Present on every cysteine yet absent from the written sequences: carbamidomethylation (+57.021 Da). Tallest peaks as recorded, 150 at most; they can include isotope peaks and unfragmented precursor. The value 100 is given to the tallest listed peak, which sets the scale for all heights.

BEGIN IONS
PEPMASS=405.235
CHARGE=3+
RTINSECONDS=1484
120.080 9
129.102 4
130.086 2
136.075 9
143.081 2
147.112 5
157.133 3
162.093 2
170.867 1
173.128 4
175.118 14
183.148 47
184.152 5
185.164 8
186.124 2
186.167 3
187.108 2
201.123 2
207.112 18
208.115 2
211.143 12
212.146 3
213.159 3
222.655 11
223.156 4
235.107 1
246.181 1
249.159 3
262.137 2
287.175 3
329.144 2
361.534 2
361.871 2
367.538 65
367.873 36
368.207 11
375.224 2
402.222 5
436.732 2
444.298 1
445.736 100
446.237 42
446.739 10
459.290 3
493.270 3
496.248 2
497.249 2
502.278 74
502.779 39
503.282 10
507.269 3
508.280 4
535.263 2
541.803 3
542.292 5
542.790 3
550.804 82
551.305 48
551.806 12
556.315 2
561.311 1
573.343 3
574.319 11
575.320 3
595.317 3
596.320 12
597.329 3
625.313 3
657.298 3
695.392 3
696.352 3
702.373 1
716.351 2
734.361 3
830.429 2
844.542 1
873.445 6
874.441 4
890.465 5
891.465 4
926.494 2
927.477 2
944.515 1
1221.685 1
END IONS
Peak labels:
y1+ 175.118
y3+ 444.298
y3++ 222.655
y4+ 573.343
y4++ 287.175
y6++ 402.222
y7+ 890.465
y7++ 445.736
y8++ 502.278
y9++ 550.804
y9+++ 367.538
b2+ 211.143
y4-NH3+ 556.315
y7-NH3+ 873.445
y7-H2O++ 436.732
y8-H2O++ 493.270
y9-H2O++ 541.803
y9-NH3++ 542.292
a2+ 183.148
internal IS-CO 173.128
internal IS 201.123
a2+ iso1 184.152
b2+ iso1 212.146
y3++ iso1 223.156
y9+++ iso1 367.873
y9+++ iso2 368.207
y7++ iso1 446.237
y7++ iso2 446.739
y8++ iso1 502.779
y8++ iso2 503.282
y9-NH3++ iso1 542.790
y9++ iso1 551.305
y9++ iso2 551.806
y7-NH3+ iso1 874.441
y7+ iso1 891.465
Rank 1: IPISTEEIRR - very strong, 99%
Modified residues: none
Backbone bonds with an ion: 7 of 9
Protein: HTH OST-type domain-containing protein (lotr-1, A5Z2T6)
Organism: Caenorhabditis elegans
Measured neutral mass: 1212.683 Da
Residues whose order the peaks leave open: T5-E6, I8-R9

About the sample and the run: The sample material stems from Caenorhabditis elegans. Enzymatic digestion was performed using trypsin. MS2 spectra: HCD, acquired on Orbitrap Exploris 480.